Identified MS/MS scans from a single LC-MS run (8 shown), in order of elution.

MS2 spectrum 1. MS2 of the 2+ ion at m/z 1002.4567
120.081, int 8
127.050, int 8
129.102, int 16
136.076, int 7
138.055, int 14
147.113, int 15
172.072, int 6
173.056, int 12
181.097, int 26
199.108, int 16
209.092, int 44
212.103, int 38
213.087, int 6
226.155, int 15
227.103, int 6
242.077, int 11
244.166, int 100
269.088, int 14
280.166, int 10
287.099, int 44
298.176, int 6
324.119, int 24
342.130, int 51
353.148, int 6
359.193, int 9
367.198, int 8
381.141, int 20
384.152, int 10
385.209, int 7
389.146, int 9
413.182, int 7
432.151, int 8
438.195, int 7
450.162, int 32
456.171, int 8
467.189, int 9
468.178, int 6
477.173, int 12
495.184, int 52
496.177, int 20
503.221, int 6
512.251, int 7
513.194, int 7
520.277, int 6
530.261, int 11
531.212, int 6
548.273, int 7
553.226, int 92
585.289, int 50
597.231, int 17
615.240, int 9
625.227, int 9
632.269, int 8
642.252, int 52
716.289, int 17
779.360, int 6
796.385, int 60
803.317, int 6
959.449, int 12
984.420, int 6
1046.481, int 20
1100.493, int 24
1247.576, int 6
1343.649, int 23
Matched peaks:
* 120.081 = Imm-F
* 129.102 = y1-H2O
* 136.076 = Imm-Y
* 147.113 = y1
* 172.072 = internal GN
* 173.056 = internal DG
* 199.108 = a2
* 209.092 = b2-H2O
* 212.103 = internal PN
* 213.087 = internal PD
* 226.155 = y2-H2O
* 227.103 = b2
* 244.166 = y2
* 280.166 = internal PTV-H2O
* 287.099 = internal DGN
* 298.176 = internal PTV
* 324.119 = b3-H2O
* 342.130 = b3
* 359.193 = y3
* 381.141 = b4-H2O
* 384.152 = internal PDGN
* 385.209 = internal PTVS
* 456.171 = internal NPED
* 495.184 = b5-H2O
* 513.194 = b5
* 548.273 = internal PTVSY
* 553.226 = internal PNPED
* 585.289 = y5
* 642.252 = b6-H2O
* 779.360 = y7-NH3
* 796.385 = y7
* 959.449 = y8
* 1046.481 = y9
* 1343.649 = y12
Top candidate: EPDGNFPTVSYPNPEDPK as its M+1 isotope, secure
Formula: C89H127N21O32 | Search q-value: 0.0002 | Protein: Phosphohexose mutase family protein (TDE_1998, Q73L67) | Residues: 270-287 | Neutral mass: 2002.899 Da (M+1 peak)

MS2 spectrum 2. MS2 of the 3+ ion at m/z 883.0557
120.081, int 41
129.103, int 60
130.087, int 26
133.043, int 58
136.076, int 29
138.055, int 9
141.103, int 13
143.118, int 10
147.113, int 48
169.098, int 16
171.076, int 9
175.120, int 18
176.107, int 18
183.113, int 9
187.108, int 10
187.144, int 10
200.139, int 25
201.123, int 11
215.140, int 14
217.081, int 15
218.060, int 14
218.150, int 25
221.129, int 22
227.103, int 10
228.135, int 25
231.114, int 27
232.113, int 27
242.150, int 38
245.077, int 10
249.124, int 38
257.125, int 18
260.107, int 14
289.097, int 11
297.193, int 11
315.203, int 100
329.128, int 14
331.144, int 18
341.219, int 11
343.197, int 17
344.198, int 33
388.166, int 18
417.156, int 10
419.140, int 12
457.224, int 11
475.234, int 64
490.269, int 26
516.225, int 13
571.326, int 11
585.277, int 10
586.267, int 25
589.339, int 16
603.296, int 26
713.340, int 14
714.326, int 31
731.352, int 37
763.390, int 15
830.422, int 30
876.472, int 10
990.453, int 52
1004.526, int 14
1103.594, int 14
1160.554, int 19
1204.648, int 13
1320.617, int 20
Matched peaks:
* 120.081 = Imm-F
* 129.103 = y1-H2O
* 130.087 = y1-NH3
* 133.043 = Imm-C(cam)
* 141.103 = internal PA-CO
* 147.113 = y1
* 169.098 = internal PA
* 187.108 = internal VS
* 187.144 = internal TI-CO
* 200.139 = y2-H2O
* 201.123 = y2-NH3
* 215.140 = internal TI
* 217.081 = internal SE
* 218.060 = internal GC[Carbamidomethyl]
* 218.150 = y2
* 221.129 = a2
* 228.135 = internal QV
* 231.114 = b2-H2O
* 232.113 = internal C[Carbamidomethyl]V-CO
* 242.150 = internal IQ
* 245.077 = internal ED
* 249.124 = b2
* 257.125 = internal QQ
* 260.107 = internal C[Carbamidomethyl]V
* 289.097 = internal QC[Carbamidomethyl]
* 297.193 = y3-H2O
* 315.203 = y3
* 329.128 = internal C[Carbamidomethyl]PA
* 331.144 = internal C[Carbamidomethyl]GL
* 341.219 = internal IQV
* 343.197 = internal TIQ
* 344.198 = b3-H2O
* 388.166 = internal C[Carbamidomethyl]VQ
* 417.156 = internal QQC[Carbamidomethyl]
* 419.140 = internal SSED
* 457.224 = y4-H2O
* 475.234 = y4
* 490.269 = b4
* 516.225 = internal C[Carbamidomethyl]VQQ
* 571.326 = b5-H2O
* 586.267 = y5-NH3
* 589.339 = b5
* 603.296 = y5
* 714.326 = y6-NH3
* 731.352 = y6
* 763.390 = b7
* 830.422 = y7
* 990.453 = y8
* 1160.554 = y10
Top candidate: FTIQVSSEDC[Carbamidomethyl]TGC[Carbamidomethyl]GLC[Carbamidomethyl]VQQC[Carbamidomethyl]PAK as its M+2 isotope, secure
Formula: C107H173N31O39S4 | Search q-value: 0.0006 | Protein: Pyruvate ferredoxin/flavodoxin oxidoreductase family protein (TDE_0665, Q73PY0) | Residues: 744-766 | Neutral mass: 2646.145 Da (M+2 peak)

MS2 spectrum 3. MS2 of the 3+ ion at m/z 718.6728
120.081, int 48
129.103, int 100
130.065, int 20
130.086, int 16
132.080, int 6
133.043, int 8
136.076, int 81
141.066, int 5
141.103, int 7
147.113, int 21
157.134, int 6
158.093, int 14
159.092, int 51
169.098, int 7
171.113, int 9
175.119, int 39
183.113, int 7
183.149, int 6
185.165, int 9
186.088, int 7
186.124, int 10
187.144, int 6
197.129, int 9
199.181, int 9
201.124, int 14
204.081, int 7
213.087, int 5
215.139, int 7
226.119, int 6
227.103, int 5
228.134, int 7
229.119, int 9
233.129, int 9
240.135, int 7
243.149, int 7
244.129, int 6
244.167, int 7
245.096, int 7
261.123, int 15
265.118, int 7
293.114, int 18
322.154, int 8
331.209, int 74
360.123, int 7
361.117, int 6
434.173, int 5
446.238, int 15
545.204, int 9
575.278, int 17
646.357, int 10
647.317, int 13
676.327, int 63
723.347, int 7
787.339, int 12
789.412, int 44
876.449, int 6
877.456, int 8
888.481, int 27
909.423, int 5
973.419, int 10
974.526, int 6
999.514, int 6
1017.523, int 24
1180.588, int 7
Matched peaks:
* 136.076 = Imm-Y
* 158.093 = y1-NH3
* 159.092 = Imm-W
* 175.119 = y1
* 186.088 = internal GQ
* 186.124 = internal GK
* 187.144 = internal IT-CO
* 197.129 = internal IT-H2O
* 201.124 = internal EV-CO
* 215.139 = internal IT
* 226.119 = b3-NH3
* 229.119 = internal EV
* 243.149 = b3
* 245.096 = internal PM[Oxidation]
* 265.118 = internal YE-CO
* 293.114 = internal YE
* 331.209 = y3
* 360.123 = internal PM[Oxidation]D
* 446.238 = y4
* 545.204 = internal PM[Oxidation]DGQ
* 575.278 = y5
* 676.327 = y6
* 723.347 = b8-CH4SO
* 787.339 = b8
* 789.412 = y7
* 888.481 = y8
* 909.423 = b9-CH4SO
* 973.419 = b9
* 999.514 = y9-H2O
* 1017.523 = y9
* 1180.588 = y10
Top candidate: GGKPM[Oxidation]DGQWYEVITEDGVR as its M+1 isotope, probable
Formula: C93H141N25O32S | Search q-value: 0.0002 | Protein: Lipoprotein, putative (TDE_1404, Q73MV3) | Residues: 150-168 | Neutral mass: 2152.997 Da (M+1 peak)

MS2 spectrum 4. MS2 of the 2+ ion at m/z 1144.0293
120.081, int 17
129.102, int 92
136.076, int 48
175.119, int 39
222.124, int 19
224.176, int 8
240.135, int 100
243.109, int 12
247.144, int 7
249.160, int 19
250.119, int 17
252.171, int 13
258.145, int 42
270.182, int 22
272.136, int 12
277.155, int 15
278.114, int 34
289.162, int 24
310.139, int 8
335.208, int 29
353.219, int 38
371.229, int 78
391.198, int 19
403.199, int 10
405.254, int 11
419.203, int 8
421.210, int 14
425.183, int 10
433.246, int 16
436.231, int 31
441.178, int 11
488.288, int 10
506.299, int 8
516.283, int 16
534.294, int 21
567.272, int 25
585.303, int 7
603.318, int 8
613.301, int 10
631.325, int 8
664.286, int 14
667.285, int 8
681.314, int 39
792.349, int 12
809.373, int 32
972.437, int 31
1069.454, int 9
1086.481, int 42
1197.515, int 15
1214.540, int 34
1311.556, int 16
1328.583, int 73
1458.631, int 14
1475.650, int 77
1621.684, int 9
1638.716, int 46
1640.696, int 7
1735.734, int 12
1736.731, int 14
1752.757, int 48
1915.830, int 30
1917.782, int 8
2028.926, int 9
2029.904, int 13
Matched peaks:
* 120.081 = Imm-F
* 136.076 = Imm-Y
* 175.119 = y1
* 240.135 = b2-H2O
* 243.109 = internal NQ
* 249.160 = internal LY-CO
* 250.119 = internal YN-CO
* 258.145 = b2
* 272.136 = y2-NH3
* 277.155 = internal LY
* 278.114 = internal YN
* 289.162 = y2
* 353.219 = b3-H2O
* 371.229 = b3
* 391.198 = internal LYN
* 419.203 = y3-NH3
* 425.183 = internal NYF
* 436.231 = y3
* 441.178 = internal YNY
* 506.299 = a4
* 516.283 = b4-H2O
* 534.294 = b4
* 567.272 = y4
* 664.286 = y5-NH3
* 681.314 = y5
* 792.349 = y6-NH3
* 809.373 = y6
* 972.437 = y7
* 1069.454 = y8-NH3
* 1086.481 = y8
* 1197.515 = y9-NH3
* 1214.540 = y9
* 1311.556 = y10-NH3
* 1328.583 = y10
* 1458.631 = y11-NH3
* 1475.650 = y11
* 1621.684 = y12-NH3
* 1638.716 = y12
* 1735.734 = y13-NH3
* 1736.731 = y13-NH3 isotope
* 1752.757 = y13
* 1915.830 = y14
Top candidate: EKLYNYFNQNYQNMFNR as its M+1 isotope, secure
Formula: C103H144N28O30S | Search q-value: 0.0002 | Protein: Cytoplasmic filament protein A (cfpA, Q73PF7) | Residues: 73-89 | Neutral mass: 2286.044 Da (M+1 peak)

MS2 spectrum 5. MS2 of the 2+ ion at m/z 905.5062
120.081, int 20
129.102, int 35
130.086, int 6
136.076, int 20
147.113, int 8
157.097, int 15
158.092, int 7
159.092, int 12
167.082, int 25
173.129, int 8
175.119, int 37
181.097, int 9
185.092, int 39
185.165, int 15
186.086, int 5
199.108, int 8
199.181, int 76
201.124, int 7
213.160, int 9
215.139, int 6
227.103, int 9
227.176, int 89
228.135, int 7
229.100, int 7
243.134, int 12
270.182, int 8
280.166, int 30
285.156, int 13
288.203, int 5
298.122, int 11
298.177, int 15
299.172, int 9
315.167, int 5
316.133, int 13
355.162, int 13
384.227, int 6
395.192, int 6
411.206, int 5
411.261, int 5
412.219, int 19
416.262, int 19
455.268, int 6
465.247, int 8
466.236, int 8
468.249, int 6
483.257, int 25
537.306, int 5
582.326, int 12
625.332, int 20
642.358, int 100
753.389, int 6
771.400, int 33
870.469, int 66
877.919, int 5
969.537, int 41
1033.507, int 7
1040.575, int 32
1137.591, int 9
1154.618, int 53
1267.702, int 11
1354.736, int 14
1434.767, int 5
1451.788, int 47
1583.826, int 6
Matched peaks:
* 157.097 = internal PS-CO
* 158.092 = y1-NH3
* 167.082 = internal PS-H2O
* 173.129 = internal SI-CO
* 175.119 = y1
* 185.092 = internal PS
* 186.086 = internal NA
* 199.108 = internal EP-CO
* 199.181 = a2
* 201.124 = internal SI
* 227.103 = internal EP
* 227.176 = b2
* 228.135 = internal IN
* 229.100 = internal MP
* 270.182 = internal AVV
* 280.166 = internal PSI-H2O
* 285.156 = internal NAV
* 288.203 = y2
* 298.122 = internal MPS-H2O
* 298.177 = internal PSI
* 299.172 = internal INA
* 315.167 = internal SIN
* 316.133 = internal MPS
* 355.162 = internal PEQ
* 384.227 = internal NAVV
* 412.219 = internal PSIN
* 416.262 = y3
* 455.268 = b4
* 468.249 = internal PEQL
* 483.257 = internal PSINA
* 582.326 = internal PSINAV
* 625.332 = y5-NH3
* 642.358 = y5
* 753.389 = y6-H2O
* 771.400 = y6
* 870.469 = y7
* 969.537 = y8
* 1040.575 = y9
* 1137.591 = y10-NH3
* 1154.618 = y10
* 1267.702 = y11
* 1354.736 = y12
* 1434.767 = y13-NH3
* 1451.788 = y13
Top candidate: ILMPSINAVVEPEQLR as its M+1 isotope, secure
Formula: C80H137N21O24S | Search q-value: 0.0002 | Protein: Lipoprotein, putative (TDE_2540, Q73JX3) | Residues: 826-841 | Neutral mass: 1808.998 Da (M+1 peak)

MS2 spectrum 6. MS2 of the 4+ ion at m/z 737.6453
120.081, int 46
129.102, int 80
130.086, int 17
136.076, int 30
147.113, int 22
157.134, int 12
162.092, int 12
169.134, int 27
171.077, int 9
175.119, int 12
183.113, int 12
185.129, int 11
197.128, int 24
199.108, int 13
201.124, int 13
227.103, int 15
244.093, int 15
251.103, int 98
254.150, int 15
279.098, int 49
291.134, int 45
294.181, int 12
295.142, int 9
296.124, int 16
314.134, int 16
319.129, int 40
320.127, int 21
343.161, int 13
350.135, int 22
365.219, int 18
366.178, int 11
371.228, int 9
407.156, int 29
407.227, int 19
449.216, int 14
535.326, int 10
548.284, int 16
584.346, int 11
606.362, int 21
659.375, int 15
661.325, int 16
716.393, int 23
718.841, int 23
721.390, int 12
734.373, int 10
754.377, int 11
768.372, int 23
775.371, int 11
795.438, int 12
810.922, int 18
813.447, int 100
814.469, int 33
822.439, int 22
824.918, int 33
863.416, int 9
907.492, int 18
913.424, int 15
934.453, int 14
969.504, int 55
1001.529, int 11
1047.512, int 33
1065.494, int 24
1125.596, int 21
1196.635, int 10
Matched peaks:
* 120.081 = Imm-F
* 129.102 = y1-H2O
* 130.086 = y1-NH3
* 147.113 = y1
* 244.093 = internal GAD
* 343.161 = internal GADV
* 366.178 = internal PGPN
* 371.228 = b3
* 407.227 = y8++
* 659.375 = y6
* 661.325 = b12++
* 716.393 = y7
* 718.841 = b13++
* 734.373 = b6
* 768.372 = b14++
* 795.438 = y8-H2O
* 813.447 = y8
* 824.918 = b15++
* 863.416 = b7
* 934.453 = b8
* 1001.529 = y10
* 1065.494 = b9
Top candidate: KIETFDEAMKGADVLIALSTPGPNTVTK as its M+1 isotope, secure
Formula: C130H216N32O43S | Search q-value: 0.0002 | Protein: Malate dehydrogenase (TDE_2446, Q73JN6) | Residues: 287-314 | Neutral mass: 2946.552 Da (M+1 peak)

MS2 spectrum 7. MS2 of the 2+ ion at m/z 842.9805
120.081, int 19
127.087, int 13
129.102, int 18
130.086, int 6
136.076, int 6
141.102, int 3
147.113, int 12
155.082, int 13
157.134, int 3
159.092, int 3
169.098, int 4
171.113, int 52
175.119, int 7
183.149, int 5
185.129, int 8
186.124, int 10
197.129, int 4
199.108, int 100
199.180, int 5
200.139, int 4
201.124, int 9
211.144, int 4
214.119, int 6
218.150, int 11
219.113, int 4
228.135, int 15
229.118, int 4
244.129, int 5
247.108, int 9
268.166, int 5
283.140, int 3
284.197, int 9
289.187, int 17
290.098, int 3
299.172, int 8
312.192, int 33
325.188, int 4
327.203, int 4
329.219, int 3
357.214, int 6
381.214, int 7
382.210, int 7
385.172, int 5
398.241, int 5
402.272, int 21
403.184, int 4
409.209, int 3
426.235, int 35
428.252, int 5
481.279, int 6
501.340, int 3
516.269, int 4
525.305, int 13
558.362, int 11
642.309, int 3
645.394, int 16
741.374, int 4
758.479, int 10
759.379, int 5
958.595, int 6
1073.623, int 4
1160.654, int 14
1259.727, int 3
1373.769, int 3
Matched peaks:
* 129.102 = y1-H2O
* 130.086 = y1-NH3
* 147.113 = y1
* 157.134 = internal AL-CO
* 171.113 = a2
* 185.129 = internal AL
* 186.124 = internal NV-CO
* 199.108 = b2
* 200.139 = y2-H2O
* 201.124 = y2-NH3
* 214.119 = internal NV
* 218.150 = y2
* 228.135 = internal LN
* 244.129 = internal SGV
* 284.197 = a3
* 289.187 = y3
* 290.098 = internal SDS
* 299.172 = internal ALN
* 312.192 = b3
* 327.203 = internal LNV
* 357.214 = internal LSGV
* 398.241 = a4
* 402.272 = y4
* 403.184 = internal SDSL
* 409.209 = b4-NH3
* 426.235 = b4
* 501.340 = y5
* 525.305 = b5
* 558.362 = y6
* 645.394 = y7
* 758.479 = y8
* 958.595 = y10
* 1073.623 = y11
* 1160.654 = y12
* 1259.727 = y13
* 1373.769 = y14
Top candidate: [Delta:H(2)C(2)]-TALNVSDSLLSGVIAAK, probable
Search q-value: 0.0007 | Protein: Sodium/dicarboxylate symporter family protein (TDE_0130, Q73RF9) | Residues: 423-439 | Neutral mass: 1683.946 Da

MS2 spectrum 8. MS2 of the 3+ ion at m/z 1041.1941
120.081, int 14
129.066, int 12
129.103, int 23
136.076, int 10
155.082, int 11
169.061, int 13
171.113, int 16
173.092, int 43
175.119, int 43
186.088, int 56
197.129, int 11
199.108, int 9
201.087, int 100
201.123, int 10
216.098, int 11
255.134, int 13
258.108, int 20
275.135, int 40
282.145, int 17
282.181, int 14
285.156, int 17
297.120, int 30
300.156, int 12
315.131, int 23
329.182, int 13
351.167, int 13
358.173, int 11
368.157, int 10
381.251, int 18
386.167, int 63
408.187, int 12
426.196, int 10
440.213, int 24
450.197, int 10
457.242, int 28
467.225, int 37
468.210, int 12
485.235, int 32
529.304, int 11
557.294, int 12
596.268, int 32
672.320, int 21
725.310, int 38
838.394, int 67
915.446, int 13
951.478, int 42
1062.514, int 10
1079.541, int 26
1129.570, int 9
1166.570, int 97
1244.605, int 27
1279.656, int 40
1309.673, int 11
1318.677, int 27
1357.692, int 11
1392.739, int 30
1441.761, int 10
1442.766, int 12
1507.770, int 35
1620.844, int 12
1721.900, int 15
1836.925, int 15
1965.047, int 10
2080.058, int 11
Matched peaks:
* 136.076 = Imm-Y
* 171.113 = internal GI
* 173.092 = a2
* 175.119 = y1
* 186.088 = internal GQ
* 197.129 = internal VP
* 199.108 = internal PT
* 201.087 = b2
* 201.123 = internal LS
* 216.098 = internal SQ
* 258.108 = b3
* 282.145 = internal PTT-H2O
* 285.156 = internal GQV
* 297.120 = internal EGQ-H2O
* 300.156 = internal PTT
* 315.131 = internal EGQ
* 329.182 = internal LSQ
* 358.173 = a4
* 368.157 = b4-H2O
* 386.167 = b4
* 450.197 = y3-NH3
* 457.242 = a5
* 467.225 = y3
* 468.210 = b5-NH3
* 485.235 = b5
* 557.294 = internal PTTSGI
* 596.268 = y4
* 725.310 = y5
* 838.394 = y6
* 951.478 = y7
* 1062.514 = y8-NH3
* 1079.541 = y8
* 1166.570 = y9
* 1279.656 = y10
* 1309.673 = y23-H2O++
* 1318.677 = y23++
* 1392.739 = y11
* 1507.770 = y12
* 1620.844 = y13
* 1721.900 = y14
* 1836.925 = y15
* 2080.058 = y17
Top candidate: AEGQVPTTSGIDKDTLDLLSQIIEEYER as its M+1 isotope, secure
Formula: C134H218N34O51 | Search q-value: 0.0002 | Protein: YD repeat protein (TDE_1558, Q73MF0) | Residues: 3293-3320 | Neutral mass: 3120.560 Da (M+1 peak)

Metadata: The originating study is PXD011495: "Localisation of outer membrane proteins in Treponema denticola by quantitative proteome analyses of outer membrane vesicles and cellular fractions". In terms of species, the sample is from Treponema denticola ATCC 35405. Recorded for this sample: strain: ATCC 35405. Proteolytic enzyme: trypsin. For these measurements the instrument was Q Exactive and fragmentation was done by HCD.